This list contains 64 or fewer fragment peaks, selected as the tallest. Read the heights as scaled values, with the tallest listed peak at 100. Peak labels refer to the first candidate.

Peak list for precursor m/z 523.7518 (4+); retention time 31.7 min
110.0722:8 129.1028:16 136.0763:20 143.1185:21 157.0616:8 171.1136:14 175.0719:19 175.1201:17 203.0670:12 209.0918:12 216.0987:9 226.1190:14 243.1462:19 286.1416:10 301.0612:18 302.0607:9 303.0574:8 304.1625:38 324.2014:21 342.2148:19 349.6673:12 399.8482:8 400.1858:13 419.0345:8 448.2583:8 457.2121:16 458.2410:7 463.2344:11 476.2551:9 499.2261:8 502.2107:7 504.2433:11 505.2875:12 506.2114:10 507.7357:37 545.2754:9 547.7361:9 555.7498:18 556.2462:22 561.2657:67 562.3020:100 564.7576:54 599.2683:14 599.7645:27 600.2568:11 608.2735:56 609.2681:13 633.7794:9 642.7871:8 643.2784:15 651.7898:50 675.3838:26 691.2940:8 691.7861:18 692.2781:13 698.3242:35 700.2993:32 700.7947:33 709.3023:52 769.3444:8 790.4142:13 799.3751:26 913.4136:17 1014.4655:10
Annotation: y1 +R (175.12); y2 +E (304.16); y4 +AE (504.24); y5 +G (561.27); y6 +H (698.32); y6++ (349.67); y7 +T (799.38); y7++ (400.19); y8 +N (913.41); y8++ (457.21); y9 +T (1014.47); y9++ (507.74); y10++ +N (564.76); y11++ +S (608.27); y12++ +S (651.79); y13++ +D (709.30); y9-NH3++ (499.23); y10-H2O++ (555.75); y10-NH3++ (556.25); y11-H2O++ (599.27); y11-NH3++ (599.76); y12-H2O++ (642.79); y12-NH3++ (643.28); y13-H2O++ (700.30); y13-NH3++ (700.79); int(GI-CO) (143.12); int(SS-H2O) (157.06); int(GI) (171.11); int(SS) (175.07); int(DS) (203.07); int(NT) (216.10); int(GID) (286.14); int(KVYG) (448.26); Imm-H (110.07); Imm-Y (136.08)
Call: LKVYGIDSSNTNTHGAEER via the M+1 peak - 90%
Molecular formula: C87H139N27O33
Theoretical neutral mass: 2090.0029 Da
Bond coverage: 12 of 18
Organism: Homo sapiens

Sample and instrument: The biological material was derived from Homo sapiens. The technique used to fragment the peptides was HCD.